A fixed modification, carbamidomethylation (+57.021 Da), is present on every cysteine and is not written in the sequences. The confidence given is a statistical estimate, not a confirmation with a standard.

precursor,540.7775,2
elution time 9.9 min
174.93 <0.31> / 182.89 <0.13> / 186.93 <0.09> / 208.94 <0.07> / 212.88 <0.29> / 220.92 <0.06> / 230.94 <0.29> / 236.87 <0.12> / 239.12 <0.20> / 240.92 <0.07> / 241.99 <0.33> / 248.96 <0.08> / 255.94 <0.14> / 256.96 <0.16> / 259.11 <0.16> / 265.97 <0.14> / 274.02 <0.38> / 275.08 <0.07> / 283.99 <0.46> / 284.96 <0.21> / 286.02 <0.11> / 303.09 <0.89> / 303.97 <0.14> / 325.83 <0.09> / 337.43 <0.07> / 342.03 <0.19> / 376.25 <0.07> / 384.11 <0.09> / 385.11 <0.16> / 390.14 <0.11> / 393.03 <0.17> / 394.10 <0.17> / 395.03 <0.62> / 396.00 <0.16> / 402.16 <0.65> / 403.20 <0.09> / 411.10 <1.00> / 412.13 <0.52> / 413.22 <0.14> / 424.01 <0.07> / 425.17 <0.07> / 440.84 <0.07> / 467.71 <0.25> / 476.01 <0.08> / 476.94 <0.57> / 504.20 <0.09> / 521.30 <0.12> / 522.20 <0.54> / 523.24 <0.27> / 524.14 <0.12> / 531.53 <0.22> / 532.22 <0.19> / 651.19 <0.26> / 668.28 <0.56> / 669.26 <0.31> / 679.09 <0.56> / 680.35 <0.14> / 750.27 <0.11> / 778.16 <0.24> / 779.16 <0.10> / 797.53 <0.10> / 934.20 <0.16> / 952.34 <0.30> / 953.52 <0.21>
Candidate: (pyro)-QATEEHVRK
Estimated probability: 0.98
Modified residues: cyclisation to pyroglutamate on the N-terminus | Elemental formula: C45H73N15O16 | Mass error: +4.1 ppm | Intensity explained: 40% | Backbone bonds with an ion: 6 of 8 | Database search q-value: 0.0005 | Protein: Oxaloacetate tautomerase YcgM (ycgM, P76004) | Taxon: Escherichia coli
Fragment matches:
174.93 <0.31> <?> / 182.89 <0.13> <b2> / 186.93 <0.09> <?> / 208.94 <0.07> <?> / 212.88 <0.29> <?> / 220.92 <0.06> <?> / 230.94 <0.29> <?> / 236.87 <0.12> <?> / 239.12 <0.20> <?> / 240.92 <0.07> <?> / 241.99 <0.33> <?> / 248.96 <0.08> <?> / 255.94 <0.14> <a3> / 256.96 <0.16> <?> / 259.11 <0.16> <?> / 265.97 <0.14> <b3-18> / 274.02 <0.38> <?> / 275.08 <0.07> <?> / 283.99 <0.46> <b3> / 284.96 <0.21> <?> / 286.02 <0.11> <?> / 303.09 <0.89> <y2> / 303.97 <0.14> <?> / 325.83 <0.09> <?> / 337.43 <0.07> <?> / 342.03 <0.19> <?> / 376.25 <0.07> <?> / 384.11 <0.09> <y3-18> / 385.11 <0.16> <y3-17 or a4> / 390.14 <0.11> <?> / 393.03 <0.17> <?> / 394.10 <0.17> <?> / 395.03 <0.62> <b4-18> / 396.00 <0.16> <?> / 402.16 <0.65> <y3> / 403.20 <0.09> <y3 13C> / 411.10 <1.00> <?> / 412.13 <0.52> <?> / 413.22 <0.14> <?> / 424.01 <0.07> <?> / 425.17 <0.07> <?> / 440.84 <0.07> <y7-18^2> / 467.71 <0.25> <?> / 476.01 <0.08> <?> / 476.94 <0.57> <?> / 504.20 <0.09> <?> / 521.30 <0.12> <?> / 522.20 <0.54> <?> / 523.24 <0.27> <?> / 524.14 <0.12> <?> / 531.53 <0.22> <parent-18^2> / 532.22 <0.19> <?> / 651.19 <0.26> <a6 or y5-17> / 668.28 <0.56> <y5> / 669.26 <0.31> <y5 13C> / 679.09 <0.56> <b6> / 680.35 <0.14> <?> / 750.27 <0.11> <a7> / 778.16 <0.24> <b7> / 779.16 <0.10> <b7 13C> / 797.53 <0.10> <?> / 934.20 <0.16> <b8> / 952.34 <0.30> <?> / 953.52 <0.21> <?>

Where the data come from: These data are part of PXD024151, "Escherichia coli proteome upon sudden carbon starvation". Derived from Escherichia coli. Experimental condition: material: cells. Protein digestion was performed with trypsin. Acquisition details: instrument LTQ Orbitrap Elite, fragmentation CID. Fragment m/z values are accurate only to about 0.5.